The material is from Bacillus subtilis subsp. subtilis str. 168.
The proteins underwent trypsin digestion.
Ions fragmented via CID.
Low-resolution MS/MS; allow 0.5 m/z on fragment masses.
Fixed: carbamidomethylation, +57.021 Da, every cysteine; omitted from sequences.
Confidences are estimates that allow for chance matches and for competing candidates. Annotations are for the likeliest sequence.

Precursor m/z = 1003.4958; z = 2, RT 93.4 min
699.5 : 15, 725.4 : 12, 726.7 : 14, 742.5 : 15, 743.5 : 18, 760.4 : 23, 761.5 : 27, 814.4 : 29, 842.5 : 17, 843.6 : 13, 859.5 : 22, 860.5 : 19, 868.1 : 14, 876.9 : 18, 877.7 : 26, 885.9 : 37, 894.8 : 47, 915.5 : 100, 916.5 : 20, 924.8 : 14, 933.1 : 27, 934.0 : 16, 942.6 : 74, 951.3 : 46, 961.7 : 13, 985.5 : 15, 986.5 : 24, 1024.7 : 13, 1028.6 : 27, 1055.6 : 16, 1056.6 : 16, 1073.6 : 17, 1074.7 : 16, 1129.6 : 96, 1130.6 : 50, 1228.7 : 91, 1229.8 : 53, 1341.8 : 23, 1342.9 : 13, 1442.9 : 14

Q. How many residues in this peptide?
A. It contains 19 residues.

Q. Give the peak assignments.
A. [(699.5, "y7"), (814.4, "y8"), (915.5, "y9"), (1028.6, "y10"), (1129.6, "y11"), (1228.7, "y12"), (1341.8, "y13"), (1442.9, "y14"), (894.8, "b17(2+)"), (760.4, "b7-H2O"), (761.5, "b7-NH3"), (859.5, "b8-H2O"), (1073.6, "b10-H2O"), (951.3, "b18(2+) or y18-H2O(2+)"), (916.5, "y9+i"), (1130.6, "y11+i"), (1229.8, "y12+i"), (1342.9, "y13+i")]

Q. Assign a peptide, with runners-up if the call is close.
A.
1. STFNNTIVTITDTHGNAIS	high